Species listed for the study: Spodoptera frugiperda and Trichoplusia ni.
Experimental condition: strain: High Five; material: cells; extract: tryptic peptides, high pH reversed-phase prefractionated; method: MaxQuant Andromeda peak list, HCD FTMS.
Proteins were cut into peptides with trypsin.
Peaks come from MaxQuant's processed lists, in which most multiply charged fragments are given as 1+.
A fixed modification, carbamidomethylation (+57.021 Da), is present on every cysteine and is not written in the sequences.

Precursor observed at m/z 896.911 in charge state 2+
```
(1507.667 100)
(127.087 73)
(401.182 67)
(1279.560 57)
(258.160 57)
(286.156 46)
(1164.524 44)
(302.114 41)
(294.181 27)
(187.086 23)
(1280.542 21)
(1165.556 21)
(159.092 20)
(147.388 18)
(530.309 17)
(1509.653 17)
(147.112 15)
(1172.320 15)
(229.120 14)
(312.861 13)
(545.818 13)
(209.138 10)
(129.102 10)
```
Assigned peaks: y12 1507.667, b3 401.182, y10 1279.560, a2 258.160, b2 286.156, y9 1164.524, internal WD 302.114, y2 294.181, Imm-W 159.092, y4 530.309, y1 147.112, internal DL 229.120, y1-H2O 129.102
Proposed sequence: VWDLDSMQCQHVFK
Posterior probability: 99%
Modified residues: only the fixed ones
Formula: C79H117N21O23S2
Calculated mass: 1791.8073 Da
Intensity explained: 70%
Bond coverage: 7 of 13
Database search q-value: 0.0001
Observed mass: 1791.807 Da